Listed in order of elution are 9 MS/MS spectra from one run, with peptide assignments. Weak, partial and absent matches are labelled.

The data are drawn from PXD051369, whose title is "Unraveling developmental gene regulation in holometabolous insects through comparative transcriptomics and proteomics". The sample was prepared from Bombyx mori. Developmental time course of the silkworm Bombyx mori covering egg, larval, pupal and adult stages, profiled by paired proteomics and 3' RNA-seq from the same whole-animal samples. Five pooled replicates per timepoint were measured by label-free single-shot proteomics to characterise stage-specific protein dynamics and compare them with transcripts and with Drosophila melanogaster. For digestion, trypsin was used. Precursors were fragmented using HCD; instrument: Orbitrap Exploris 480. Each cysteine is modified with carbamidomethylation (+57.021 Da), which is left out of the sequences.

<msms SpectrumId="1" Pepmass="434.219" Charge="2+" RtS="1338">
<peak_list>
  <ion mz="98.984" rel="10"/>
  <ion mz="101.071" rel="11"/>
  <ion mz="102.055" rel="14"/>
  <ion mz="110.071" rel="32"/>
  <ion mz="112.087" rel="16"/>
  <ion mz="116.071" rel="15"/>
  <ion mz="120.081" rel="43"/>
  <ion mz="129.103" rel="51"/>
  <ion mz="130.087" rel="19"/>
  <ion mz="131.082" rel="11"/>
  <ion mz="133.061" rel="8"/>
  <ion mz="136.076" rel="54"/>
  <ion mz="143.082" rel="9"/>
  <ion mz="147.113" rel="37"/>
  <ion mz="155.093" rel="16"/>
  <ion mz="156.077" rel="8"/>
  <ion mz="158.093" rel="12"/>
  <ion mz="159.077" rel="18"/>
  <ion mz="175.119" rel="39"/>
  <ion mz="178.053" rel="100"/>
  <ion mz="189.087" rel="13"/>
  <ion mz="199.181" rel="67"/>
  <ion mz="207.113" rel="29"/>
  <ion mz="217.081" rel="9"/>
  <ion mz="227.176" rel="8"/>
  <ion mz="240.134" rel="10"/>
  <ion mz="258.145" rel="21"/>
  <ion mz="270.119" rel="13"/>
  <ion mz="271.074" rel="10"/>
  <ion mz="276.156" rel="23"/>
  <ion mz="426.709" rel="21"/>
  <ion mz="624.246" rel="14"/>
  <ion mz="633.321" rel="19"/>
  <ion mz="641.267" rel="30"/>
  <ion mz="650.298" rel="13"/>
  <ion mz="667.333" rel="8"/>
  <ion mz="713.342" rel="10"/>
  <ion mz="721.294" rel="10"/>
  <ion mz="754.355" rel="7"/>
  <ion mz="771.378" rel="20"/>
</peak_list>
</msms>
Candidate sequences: no peptide assigned

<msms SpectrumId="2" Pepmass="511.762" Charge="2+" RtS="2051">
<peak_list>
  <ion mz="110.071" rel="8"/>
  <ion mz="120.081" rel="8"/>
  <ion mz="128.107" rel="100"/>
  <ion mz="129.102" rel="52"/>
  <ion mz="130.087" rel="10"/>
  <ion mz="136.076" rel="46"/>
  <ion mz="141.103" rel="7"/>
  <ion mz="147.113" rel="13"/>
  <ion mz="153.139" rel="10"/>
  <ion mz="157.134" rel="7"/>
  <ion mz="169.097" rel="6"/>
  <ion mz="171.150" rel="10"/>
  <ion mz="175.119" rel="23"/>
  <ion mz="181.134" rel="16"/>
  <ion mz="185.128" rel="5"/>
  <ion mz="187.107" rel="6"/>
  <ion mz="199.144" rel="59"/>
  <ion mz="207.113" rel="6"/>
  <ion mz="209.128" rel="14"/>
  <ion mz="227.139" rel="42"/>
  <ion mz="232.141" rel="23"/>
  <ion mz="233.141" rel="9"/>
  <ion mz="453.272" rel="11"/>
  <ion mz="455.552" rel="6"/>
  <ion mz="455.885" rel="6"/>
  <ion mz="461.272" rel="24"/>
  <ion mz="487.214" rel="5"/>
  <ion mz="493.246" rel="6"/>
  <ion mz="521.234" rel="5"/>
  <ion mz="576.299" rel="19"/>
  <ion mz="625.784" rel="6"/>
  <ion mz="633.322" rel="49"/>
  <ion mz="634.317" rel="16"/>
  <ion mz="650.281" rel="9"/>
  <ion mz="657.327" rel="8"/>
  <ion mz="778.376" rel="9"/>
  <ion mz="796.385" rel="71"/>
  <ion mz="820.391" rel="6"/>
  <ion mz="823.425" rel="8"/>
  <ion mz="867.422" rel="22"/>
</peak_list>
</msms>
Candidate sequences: no peptide assigned

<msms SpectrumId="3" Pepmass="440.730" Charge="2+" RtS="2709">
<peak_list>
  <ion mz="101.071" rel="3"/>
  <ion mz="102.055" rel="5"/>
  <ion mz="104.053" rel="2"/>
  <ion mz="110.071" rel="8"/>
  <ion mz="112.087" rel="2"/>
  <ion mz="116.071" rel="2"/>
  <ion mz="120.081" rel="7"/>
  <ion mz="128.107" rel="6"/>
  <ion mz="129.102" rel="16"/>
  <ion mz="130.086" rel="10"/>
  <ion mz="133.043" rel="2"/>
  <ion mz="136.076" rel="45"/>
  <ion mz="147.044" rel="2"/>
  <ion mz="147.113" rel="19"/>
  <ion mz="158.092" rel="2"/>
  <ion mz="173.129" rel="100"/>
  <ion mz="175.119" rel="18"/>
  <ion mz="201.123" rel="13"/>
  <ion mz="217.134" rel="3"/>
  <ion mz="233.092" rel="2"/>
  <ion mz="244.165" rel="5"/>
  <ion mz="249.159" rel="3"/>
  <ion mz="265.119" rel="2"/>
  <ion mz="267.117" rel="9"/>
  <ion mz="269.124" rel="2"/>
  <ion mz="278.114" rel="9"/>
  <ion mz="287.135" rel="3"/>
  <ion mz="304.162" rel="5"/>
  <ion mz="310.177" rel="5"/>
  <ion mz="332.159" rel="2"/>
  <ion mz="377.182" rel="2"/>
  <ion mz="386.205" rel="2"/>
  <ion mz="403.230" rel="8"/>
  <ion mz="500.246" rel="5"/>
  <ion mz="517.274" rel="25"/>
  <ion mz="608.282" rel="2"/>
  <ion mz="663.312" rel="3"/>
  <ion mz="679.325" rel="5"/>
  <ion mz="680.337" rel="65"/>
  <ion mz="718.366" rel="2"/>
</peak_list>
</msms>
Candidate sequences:
  SLYNVER [90%]
Modifications: none; Intensity explained: 73%; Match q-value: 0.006
Ion assignments: 102.055: Imm-E, 112.087: Imm-R-NH3, 136.076: Imm-Y, 158.092: y1-NH3, 173.129: a2, 175.119: y1, 201.123: b2, 278.114: int YN, 287.135: y2-NH3, 304.162: y2, 332.159: y5-NH3++, 377.182: int YNV, 386.205: y3-NH3, 403.230: y3, 500.246: y4-NH3, 517.274: y4, 663.312: y5-NH3, 680.337: y5

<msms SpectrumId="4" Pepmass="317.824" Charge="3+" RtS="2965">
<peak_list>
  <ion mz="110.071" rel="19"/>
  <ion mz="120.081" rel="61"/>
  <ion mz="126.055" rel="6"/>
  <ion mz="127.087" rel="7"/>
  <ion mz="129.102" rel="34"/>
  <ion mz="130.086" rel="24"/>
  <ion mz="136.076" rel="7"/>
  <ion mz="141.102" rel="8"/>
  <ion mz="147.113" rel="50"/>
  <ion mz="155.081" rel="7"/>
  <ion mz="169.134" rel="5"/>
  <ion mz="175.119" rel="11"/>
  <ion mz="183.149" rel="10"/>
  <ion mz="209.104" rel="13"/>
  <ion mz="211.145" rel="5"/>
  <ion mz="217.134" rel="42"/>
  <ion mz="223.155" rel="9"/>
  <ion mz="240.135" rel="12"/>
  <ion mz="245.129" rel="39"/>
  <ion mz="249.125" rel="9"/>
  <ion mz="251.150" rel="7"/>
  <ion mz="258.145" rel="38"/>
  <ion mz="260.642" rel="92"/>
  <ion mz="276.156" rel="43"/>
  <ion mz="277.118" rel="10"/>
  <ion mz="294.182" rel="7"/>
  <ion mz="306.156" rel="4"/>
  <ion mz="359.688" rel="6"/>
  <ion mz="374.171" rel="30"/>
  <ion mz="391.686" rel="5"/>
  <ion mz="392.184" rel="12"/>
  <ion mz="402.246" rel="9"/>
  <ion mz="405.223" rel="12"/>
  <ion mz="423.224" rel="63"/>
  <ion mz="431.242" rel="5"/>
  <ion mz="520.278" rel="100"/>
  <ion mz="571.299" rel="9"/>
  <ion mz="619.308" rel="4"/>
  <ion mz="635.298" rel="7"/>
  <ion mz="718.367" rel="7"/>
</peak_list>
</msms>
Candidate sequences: no confident match

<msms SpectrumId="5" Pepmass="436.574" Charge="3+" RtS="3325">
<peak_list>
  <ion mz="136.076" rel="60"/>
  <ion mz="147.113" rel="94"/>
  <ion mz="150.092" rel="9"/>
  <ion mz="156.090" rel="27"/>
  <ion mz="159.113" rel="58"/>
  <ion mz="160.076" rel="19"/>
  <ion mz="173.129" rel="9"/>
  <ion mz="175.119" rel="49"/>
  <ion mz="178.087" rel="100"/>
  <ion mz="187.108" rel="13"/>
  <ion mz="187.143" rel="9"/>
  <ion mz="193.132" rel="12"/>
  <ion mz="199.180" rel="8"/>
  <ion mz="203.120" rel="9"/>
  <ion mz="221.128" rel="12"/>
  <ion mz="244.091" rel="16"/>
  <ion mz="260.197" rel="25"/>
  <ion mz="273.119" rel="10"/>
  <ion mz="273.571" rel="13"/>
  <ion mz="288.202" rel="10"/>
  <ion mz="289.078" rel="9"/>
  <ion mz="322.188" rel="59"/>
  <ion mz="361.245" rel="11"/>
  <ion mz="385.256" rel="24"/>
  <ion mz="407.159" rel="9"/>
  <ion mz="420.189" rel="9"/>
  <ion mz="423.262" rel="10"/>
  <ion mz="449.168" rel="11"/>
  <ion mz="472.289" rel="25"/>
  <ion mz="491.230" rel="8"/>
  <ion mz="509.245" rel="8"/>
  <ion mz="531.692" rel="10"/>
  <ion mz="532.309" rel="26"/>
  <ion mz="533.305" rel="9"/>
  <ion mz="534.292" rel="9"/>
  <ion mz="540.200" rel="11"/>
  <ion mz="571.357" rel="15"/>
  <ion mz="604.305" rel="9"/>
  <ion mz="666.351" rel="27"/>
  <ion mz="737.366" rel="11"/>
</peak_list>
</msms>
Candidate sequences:
  GGGHVTVEVSPLR [95%]
Modifications: none; Intensity explained: 19%; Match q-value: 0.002; Protein match: RNA 3'-terminal phosphate cyclase (A0A8R2ARZ7); Taxon: Bombyx mori
Ion assignments: 175.119: y1, 193.132: y3++, 288.202: y2, 385.256: y3, 472.289: y4, 491.230: b6-H2O, 509.245: b6, 571.357: y5, 737.366: b8

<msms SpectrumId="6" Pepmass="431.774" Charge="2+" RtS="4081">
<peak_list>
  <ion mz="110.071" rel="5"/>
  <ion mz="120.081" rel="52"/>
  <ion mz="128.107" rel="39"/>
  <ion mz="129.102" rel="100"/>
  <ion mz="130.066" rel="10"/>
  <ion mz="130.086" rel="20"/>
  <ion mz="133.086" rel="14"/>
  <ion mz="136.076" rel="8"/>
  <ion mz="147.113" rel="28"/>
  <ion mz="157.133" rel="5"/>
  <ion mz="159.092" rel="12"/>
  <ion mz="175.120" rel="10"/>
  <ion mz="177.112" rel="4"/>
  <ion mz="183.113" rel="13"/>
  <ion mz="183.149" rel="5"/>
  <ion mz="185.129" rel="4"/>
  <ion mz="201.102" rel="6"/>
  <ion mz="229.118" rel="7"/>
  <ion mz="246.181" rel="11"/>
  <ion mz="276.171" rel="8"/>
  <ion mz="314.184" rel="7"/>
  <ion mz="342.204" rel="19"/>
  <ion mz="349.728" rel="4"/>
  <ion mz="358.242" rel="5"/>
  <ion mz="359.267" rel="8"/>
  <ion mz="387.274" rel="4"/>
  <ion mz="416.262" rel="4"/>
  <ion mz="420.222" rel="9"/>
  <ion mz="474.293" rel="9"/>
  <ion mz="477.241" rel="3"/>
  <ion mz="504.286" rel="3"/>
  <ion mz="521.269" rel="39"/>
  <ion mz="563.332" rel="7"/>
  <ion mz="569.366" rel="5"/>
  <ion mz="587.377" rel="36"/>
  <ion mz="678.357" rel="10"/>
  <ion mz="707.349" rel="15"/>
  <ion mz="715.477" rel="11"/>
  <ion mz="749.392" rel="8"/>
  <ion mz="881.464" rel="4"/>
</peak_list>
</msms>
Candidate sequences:
  FKIDLVK [98%]
Modifications: none; Intensity explained: 56%; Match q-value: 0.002
Ion assignments: 120.081: Imm-F, 129.102: y1-H2O, 130.086: y1-NH3, 147.113: y1, 246.181: y2, 276.171: b2, 342.204: int IDL, 349.728: y6-NH3++, 358.242: y6++, 359.267: y3, 474.293: y4, 504.286: b4, 569.366: y5-H2O, 587.377: y5, 715.477: y6

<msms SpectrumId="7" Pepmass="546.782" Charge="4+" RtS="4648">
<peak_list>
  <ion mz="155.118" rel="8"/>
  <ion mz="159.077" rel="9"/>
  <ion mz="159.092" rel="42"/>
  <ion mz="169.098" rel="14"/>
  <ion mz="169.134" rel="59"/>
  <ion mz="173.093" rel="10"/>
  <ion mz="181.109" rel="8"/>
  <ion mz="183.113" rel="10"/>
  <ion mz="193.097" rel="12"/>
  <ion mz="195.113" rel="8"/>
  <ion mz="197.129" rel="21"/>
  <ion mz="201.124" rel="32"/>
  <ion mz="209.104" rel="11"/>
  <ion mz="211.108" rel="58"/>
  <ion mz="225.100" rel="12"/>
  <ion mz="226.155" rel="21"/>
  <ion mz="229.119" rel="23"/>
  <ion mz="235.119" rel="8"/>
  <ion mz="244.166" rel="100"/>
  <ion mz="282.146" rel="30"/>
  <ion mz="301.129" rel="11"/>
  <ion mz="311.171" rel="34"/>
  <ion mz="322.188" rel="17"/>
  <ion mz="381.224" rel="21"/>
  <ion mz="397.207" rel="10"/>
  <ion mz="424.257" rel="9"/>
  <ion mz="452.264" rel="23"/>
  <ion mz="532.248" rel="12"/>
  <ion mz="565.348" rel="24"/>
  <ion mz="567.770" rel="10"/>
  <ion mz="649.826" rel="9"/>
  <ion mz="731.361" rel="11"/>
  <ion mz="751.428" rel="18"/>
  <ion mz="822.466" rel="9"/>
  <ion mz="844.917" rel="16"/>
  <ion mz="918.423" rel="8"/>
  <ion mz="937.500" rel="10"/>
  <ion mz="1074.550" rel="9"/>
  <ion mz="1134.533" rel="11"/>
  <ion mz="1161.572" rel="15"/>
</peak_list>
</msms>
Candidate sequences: no peptide assigned

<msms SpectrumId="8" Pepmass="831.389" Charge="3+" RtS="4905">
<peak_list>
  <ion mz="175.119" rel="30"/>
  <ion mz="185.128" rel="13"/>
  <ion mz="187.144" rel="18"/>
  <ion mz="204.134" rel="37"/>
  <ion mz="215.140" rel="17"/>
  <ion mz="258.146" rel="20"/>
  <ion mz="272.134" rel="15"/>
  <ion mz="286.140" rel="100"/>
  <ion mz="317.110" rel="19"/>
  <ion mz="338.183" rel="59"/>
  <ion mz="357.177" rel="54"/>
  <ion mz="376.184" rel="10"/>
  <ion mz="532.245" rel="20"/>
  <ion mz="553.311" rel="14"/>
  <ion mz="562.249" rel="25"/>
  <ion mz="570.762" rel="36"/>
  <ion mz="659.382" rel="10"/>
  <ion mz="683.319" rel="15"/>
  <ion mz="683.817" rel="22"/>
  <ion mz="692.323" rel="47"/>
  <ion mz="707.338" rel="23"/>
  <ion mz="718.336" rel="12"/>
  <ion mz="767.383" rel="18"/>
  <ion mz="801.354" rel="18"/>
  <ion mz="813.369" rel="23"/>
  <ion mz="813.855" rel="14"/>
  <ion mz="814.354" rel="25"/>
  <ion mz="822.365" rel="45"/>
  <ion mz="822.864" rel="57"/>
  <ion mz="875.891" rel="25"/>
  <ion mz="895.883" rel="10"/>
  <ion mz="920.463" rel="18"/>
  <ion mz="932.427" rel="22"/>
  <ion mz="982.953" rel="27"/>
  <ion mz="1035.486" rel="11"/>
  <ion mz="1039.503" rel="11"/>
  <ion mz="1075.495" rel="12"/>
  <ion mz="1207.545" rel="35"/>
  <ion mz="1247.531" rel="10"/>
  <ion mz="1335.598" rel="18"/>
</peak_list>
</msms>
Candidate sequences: unknown

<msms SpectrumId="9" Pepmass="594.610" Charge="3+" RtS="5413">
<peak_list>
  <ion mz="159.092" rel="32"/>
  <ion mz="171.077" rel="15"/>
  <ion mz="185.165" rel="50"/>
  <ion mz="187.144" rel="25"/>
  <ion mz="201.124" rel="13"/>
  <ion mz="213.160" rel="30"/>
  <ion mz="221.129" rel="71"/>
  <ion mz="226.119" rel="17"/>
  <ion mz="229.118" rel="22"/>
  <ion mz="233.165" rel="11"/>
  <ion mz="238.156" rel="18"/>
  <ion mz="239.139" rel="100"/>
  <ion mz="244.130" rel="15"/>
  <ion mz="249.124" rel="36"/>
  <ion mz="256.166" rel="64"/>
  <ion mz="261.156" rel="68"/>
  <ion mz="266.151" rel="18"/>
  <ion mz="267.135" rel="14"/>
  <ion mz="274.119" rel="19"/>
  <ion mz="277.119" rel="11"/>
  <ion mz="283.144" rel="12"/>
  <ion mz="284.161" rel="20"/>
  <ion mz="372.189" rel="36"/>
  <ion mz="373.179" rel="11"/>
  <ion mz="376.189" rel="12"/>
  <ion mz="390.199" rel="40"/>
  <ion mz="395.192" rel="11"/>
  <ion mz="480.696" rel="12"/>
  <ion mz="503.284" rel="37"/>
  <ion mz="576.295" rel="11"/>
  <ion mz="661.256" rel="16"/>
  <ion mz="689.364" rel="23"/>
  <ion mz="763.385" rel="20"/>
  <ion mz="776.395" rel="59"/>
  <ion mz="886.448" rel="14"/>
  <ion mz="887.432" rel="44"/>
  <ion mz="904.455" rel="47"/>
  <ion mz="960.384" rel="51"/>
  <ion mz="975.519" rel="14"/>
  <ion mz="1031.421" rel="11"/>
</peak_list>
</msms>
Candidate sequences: no peptide assigned